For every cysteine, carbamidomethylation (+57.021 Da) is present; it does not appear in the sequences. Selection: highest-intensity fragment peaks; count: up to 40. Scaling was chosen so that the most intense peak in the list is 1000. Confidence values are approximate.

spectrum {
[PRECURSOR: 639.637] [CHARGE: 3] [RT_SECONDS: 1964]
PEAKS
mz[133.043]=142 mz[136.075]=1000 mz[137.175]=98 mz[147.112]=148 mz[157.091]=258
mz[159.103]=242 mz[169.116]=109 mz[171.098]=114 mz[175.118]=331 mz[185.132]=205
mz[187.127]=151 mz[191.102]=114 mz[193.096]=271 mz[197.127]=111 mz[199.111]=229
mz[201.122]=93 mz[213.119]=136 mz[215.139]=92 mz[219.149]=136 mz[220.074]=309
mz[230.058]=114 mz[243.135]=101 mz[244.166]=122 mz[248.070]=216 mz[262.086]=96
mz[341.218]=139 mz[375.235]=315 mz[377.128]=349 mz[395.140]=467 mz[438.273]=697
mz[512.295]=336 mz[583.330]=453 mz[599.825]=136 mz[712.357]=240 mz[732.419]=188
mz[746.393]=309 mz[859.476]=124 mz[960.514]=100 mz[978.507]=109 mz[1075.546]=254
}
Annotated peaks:
y1 +R 175.118
y3 +SL 375.235
y4 +H 512.295
y5 +A 583.330
y6 +Y 746.393
y7 +L 859.476
y8 +T 960.514
y9 +D 1075.546
y12²⁺ +GYQ 712.357
b2 +CS 248.070
b3 +F 395.140
b2-H2O 230.058
b3-H2O 377.128
a1 133.043
a2 220.074
internal TL-H2O 197.127
internal SL 201.122
internal TL 215.139
imm(Y) 136.075
Shortlist:
1. CSFVGYQDTLYAHSLR (99%)
Modifications: only the fixed ones | Calculated monoisotopic mass: 1915.8887 Da | Matched intensity: 58% | Backbone bonds with an ion: 11 of 15 | Measured neutral mass: 1915.889 Da | Order taken from the database: C1-S2, G5-Q7, S14-L15

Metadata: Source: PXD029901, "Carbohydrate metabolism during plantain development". The sample was prepared from Musa AAB Group. The sample: material: fruit pulp; extract: phenol extraction, ammonium acetate precipitation, tryptic digest. The protein sample was treated with trypsin for digestion. These spectra were measured on Q Exactive.